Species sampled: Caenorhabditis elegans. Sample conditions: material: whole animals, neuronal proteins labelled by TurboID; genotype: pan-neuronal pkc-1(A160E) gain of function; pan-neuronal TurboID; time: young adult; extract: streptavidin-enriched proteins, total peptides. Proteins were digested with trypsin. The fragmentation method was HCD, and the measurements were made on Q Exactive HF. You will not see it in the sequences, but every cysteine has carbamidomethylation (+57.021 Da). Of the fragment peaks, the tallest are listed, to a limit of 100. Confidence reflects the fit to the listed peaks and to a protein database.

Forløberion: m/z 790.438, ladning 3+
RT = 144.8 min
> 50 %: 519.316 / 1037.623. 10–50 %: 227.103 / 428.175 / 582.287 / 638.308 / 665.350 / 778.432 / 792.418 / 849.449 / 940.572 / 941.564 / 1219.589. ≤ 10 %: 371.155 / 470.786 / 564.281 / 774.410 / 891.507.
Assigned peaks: 940.572: y8, 470.786: y8++, 1037.623: y9 +P, 519.316: y9++, 582.287: b5, 792.418: b7 +PI, 849.449: b8 +G, 1219.589: b12, 564.281: b5-H2O, 774.410: b7-H2O, 227.103: internal PE, 371.155: internal PASD, 665.350: internal PPEILD
Best candidate: EITHTPIGPASDLPPEILDILK (high, 90%)
Modified residues: none | Monoisotopic mass: 2368.2890 Da | Matched intensity: 87% | Cleavages seen: 6 of 21 | Protein: Calcineurin-interacting protein 2 (cnp-2, Q9U2D6) | Residues: 34-55 | Observed mass: 2368.292 Da | Order not fixed by the main ion series: E1-T5, P6-I7, P9-D12, P15-K22